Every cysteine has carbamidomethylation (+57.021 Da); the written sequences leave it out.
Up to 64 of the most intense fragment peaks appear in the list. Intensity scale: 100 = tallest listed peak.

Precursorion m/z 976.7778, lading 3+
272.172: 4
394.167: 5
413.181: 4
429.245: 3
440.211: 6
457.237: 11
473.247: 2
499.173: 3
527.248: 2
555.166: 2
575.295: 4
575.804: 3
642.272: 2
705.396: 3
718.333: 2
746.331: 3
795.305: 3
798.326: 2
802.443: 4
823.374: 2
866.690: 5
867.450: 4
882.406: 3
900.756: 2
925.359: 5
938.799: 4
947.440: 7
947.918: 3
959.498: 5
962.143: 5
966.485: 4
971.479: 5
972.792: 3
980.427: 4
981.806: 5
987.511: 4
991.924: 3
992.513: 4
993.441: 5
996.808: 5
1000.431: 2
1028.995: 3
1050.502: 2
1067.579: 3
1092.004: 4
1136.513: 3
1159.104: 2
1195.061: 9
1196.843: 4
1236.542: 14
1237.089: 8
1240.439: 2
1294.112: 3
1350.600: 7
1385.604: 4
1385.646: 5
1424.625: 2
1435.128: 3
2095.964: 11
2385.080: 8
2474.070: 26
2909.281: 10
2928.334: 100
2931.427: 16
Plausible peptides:
1. ASANISDSSFGGAGGGEQADYGYLLHMPR: high
Calculated mass: 2927.3144 Da
Matched intensity: 46%
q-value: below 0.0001
Precursor neutral mass: 2927.312 Da
Order not fixed by the main ion series: A1-S2, A3-I5, D7-S8, G11-A13, G14-D20, Y21-M27, P28-R29
Peak assignments: 272.17: y2, 429.25: a5, 440.21: b5-17, 457.24: b5, 527.25: b6-17, 575.30: y9^2+, 642.27: b7-17, 718.33: a8, 746.33: b8, 882.41: y16^2+, 980.43: b10, 1092.00: y21^2+, 1236.54: y24^2+, 1385.65: y27^2+, 2095.96: y20, 2385.08: y23, 2928.33: precursor

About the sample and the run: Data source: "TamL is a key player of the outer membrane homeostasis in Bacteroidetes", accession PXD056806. The sample originates from Flavobacterium johnsoniae. The sample: medium: CYE medium. Digest: trypsin. Data acquired on timsTOF Pro.